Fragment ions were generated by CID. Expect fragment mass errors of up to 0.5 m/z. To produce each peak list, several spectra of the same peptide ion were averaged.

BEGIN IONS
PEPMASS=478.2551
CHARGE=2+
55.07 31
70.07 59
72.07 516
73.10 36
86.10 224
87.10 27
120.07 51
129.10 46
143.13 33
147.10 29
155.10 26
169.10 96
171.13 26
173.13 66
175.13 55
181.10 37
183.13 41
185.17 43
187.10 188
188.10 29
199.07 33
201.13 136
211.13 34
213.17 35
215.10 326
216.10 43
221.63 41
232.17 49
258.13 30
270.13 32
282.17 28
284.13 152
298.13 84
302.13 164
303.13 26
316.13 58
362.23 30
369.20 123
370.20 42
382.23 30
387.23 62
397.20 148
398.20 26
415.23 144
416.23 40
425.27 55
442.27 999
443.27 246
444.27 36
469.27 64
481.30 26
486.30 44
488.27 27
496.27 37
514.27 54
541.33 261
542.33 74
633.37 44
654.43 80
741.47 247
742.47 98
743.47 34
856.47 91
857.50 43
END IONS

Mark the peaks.
70.07 [Imm-P], 72.07 [Imm-V], 86.10 [Imm-L/I], 175.13 [y1], 187.10 [a2], 215.10 [b2], 221.63 [y4 2+], 284.13 [b3-H2O], 302.13 [b3], 397.20 [b4-H2O], 398.20 [b4-H2O M+1], 415.23 [b4], 416.23 [b4 M+1], 425.27 [y4-NH3], 442.27 [y4], 443.27 [y4 M+1], 469.27 [parent-H2O 2+], 496.27 [b5-H2O], 514.27 [b5], 541.33 [y5], 542.33 [y5 M+1], 654.43 [y6], 741.47 [y7], 742.47 [y7 M+1]

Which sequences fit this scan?
  E[-18.0106]CSLVPGLR (0.99)

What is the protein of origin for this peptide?
Zinc finger protein 692 (Znf692, F6WEQ6), residues 92 to 100.

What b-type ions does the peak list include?
b2, b3, b4 and b5.